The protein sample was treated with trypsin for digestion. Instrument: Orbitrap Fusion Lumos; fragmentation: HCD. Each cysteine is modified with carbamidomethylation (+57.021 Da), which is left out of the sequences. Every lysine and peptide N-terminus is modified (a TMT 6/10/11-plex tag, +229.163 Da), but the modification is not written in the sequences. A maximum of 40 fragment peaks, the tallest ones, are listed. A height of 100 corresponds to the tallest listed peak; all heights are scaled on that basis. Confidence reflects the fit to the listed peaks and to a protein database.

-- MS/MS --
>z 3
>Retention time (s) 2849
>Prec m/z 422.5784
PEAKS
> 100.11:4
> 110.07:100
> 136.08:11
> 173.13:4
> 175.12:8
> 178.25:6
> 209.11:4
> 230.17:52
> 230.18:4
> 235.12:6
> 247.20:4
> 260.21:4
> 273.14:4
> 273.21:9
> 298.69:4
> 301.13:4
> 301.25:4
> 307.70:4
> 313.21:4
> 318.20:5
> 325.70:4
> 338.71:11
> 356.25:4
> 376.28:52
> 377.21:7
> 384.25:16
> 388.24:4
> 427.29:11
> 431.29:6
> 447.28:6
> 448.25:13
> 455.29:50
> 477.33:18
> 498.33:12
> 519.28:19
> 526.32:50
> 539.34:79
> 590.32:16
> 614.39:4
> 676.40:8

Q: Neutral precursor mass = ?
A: Multiplying (m/z − 1.00728) by 3 gives a neutral mass of 1264.713 Da.

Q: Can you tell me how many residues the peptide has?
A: A total of 7 residues.

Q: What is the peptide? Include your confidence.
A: M(ox)AAAHYK
Chance of being right: 0.99
Alternative assignments: -

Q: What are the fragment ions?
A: 110.07 = imm H | 136.08 = imm Y | 209.11 = internal AH | 230.17 = whole tag | 273.14 = internal HY-CO | 301.13 = internal HY | 338.71 = y3^2+ | 376.28 = y1 | 377.21 = b1 | 384.25 = b2-CH4SO | 448.25 = b2 | 455.29 = b3-CH4SO | 519.28 = b3 | 526.32 = b4-CH4SO | 539.34 = y2 | 590.32 = b4 | 676.40 = y3

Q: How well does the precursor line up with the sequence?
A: Against the calculated m/z of 422.5741, the error is +10.3 ppm.